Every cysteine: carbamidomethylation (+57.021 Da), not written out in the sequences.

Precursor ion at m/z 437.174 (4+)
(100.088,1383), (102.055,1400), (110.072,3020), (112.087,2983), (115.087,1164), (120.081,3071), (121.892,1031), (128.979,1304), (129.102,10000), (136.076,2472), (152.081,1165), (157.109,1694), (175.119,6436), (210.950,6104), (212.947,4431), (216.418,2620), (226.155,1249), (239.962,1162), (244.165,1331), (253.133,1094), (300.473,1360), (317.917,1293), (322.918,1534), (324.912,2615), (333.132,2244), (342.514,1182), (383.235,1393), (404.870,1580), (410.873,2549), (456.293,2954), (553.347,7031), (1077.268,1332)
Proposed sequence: no reliable match
Precursor neutral mass: 1744.667 Da

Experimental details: Material from Homo sapiens was analysed. The sample: material: cultured cells (cell line). MS instrument: Q Exactive HF.